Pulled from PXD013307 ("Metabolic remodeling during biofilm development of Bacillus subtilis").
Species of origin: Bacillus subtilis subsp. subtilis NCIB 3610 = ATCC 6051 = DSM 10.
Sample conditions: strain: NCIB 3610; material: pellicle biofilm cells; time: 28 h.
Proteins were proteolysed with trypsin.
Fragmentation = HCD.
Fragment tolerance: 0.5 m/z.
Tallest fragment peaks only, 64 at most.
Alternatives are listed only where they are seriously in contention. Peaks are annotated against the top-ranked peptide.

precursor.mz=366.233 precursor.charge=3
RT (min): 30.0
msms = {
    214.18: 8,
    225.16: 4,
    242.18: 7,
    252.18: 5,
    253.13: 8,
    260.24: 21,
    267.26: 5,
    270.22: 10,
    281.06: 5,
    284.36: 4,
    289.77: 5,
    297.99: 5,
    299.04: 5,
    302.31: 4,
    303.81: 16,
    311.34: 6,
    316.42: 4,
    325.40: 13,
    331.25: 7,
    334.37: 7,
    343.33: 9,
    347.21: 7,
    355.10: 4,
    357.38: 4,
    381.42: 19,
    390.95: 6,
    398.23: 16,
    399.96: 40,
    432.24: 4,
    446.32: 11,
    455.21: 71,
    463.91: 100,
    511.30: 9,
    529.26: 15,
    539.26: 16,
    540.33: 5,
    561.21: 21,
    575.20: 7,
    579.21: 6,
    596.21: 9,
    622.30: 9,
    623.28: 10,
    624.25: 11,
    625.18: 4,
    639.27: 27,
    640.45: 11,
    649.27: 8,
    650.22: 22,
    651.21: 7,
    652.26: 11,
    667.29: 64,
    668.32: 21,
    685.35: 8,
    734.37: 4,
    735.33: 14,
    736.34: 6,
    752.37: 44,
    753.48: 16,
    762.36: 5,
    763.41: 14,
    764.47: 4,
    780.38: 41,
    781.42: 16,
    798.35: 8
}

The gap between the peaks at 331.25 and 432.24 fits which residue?
The peaks are 100.99 apart, matching threonine (T) with residue mass 101.05.

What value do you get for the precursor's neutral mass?
In daltons, 1095.677, from (m/z − 1.00728) × 3.

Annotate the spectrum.
y2 +LK: 260.24
y3 +A: 331.25
y4 +T: 432.24
y5 +P: 529.26
y6 +R: 685.35
y6^2: 343.33
y7 +I: 798.35
y7^2: 399.96
y8^2 +Q: 463.91
y2-18: 242.18

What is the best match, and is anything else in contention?
* GIQIRPTALK [almost certain, 99%]

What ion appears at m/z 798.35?
m/z: 798.35 | Ion: y7 | Description: the last 7 residues (IRPTALK), charge 1+

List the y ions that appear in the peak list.
y2, y3, y4, y5, y6, y7 and y8.

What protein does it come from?
N-acetyl-L-cysteine deacetylase (sndA, O34980), residues 73 to 82.

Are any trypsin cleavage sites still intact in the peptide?
None.